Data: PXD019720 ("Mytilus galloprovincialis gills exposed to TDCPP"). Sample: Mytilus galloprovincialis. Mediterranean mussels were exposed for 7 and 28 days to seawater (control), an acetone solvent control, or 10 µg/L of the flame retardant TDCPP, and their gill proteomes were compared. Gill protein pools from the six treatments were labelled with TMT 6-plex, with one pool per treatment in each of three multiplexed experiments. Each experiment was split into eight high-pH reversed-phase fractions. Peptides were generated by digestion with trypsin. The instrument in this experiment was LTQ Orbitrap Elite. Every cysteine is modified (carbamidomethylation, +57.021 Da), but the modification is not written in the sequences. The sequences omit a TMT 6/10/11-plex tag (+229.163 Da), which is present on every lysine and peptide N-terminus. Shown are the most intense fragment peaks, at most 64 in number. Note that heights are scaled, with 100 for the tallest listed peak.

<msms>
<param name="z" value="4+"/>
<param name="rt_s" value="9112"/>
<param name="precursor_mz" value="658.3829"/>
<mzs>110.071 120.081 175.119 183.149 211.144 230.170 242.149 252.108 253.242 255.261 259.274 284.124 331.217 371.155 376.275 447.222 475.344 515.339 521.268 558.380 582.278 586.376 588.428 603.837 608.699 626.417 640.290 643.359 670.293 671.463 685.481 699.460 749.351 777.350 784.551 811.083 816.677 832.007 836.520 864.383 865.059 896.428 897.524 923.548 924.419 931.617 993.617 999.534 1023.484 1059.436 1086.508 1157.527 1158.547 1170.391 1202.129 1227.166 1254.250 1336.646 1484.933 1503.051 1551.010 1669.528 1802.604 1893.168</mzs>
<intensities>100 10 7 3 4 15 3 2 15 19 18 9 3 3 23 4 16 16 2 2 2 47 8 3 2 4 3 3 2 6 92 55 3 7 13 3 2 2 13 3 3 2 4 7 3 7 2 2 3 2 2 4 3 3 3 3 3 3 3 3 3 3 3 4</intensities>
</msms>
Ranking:
1) TIAALHSPADLENHFVPLVK (confidence 0.99)
Modified residues: only the fixed ones | Elemental formula: C116[13C]8H198N28[15N]2O32 | Calculated monoisotopic mass: 2629.4998 Da | Mass error: +1.0 ppm | Matched intensity: 73% | Bonds covered: 13 of 19 | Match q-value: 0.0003 | Measured neutral mass: 2629.502 Da | Order not fixed by the main ion series: I2-A3, P8-D10, L11-H14
Peak labels: H immonium at 110.071, F immonium at 120.081, int. PL-CO at 183.149, int. PL at 211.144, tag ion at 230.170, int. NH at 252.108, int. PAD at 284.124, b1+ at 331.217, int. SPAD at 371.155, y1+ at 376.275, y2+ at 475.344, b3+ at 515.339, a4+ at 558.380, b4+ at 586.376, y3+ at 588.428, b10++ at 603.837, int. PADLEN at 640.290, a5+ at 671.463, y4+ at 685.481, b5+ at 699.460, y5+ at 784.551, b6+ at 836.520, b7+ at 923.548, y6+ at 931.617